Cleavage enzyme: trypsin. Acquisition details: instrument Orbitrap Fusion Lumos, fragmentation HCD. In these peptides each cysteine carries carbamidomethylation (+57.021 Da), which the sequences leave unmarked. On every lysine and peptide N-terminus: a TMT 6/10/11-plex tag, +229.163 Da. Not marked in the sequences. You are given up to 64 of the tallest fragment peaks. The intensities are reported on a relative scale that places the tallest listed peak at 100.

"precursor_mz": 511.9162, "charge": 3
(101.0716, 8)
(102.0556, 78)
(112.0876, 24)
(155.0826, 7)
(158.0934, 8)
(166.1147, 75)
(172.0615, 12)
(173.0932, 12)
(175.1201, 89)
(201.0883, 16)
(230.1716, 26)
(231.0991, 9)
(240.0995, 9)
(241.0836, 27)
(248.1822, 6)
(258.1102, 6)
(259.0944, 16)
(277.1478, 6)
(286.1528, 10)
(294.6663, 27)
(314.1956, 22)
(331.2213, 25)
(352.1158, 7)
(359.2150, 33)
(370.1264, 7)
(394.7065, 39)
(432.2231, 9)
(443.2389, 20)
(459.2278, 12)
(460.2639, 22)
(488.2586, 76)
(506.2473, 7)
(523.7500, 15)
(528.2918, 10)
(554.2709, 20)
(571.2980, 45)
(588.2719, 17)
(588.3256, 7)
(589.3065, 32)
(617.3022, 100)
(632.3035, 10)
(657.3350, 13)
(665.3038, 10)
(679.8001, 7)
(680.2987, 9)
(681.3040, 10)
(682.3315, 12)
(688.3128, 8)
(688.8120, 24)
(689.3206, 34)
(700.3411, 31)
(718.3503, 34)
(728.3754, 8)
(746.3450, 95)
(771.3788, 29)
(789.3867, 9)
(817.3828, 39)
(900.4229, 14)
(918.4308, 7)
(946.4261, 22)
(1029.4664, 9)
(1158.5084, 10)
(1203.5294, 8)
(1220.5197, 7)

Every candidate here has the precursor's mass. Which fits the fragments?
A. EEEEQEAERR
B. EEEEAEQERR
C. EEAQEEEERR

Option B.

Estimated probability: 0.99
Peak labels:
- 101.0716: immonium Q
- 102.0556: immonium E
- 112.0876: immonium R-NH3
- 158.0934: y1-NH3
- 166.1147: y2^2
- 173.0932: int. EA-CO
- 175.1201: y1
- 201.0883: int. EA
- 230.1716: tag ion
- 231.0991: int. EE-CO
- 240.0995: int. EQ-H2O
- 241.0836: int. EE-H2O
- 258.1102: int. EQ
- 259.0944: int. EE
- 286.1528: y4-NH3^2
- 294.6663: y4^2
- 314.1956: y2-NH3
- 331.2213: y2
- 359.2150: b1
- 394.7065: y6^2
- 443.2389: y3-NH3
- 459.2278: y7^2
- 460.2639: y3
- 488.2586: b2
- 506.2473: parent-NH3^3
- 523.7500: y8^2
- 571.2980: y4-NH3
- 588.2719: y9^2
- 588.3256: y4
- 589.3065: a3
- 617.3022: b3
- 700.3411: y5-NH3
- 718.3503: a4
- 746.3450: b4
- 771.3788: y6-NH3
- 789.3867: a5
- 817.3828: b5
- 900.4229: y7-NH3
- 918.4308: a6
- 946.4261: b6
- 1029.4664: y8-NH3
- 1158.5084: y9-NH3
- 1203.5294: b8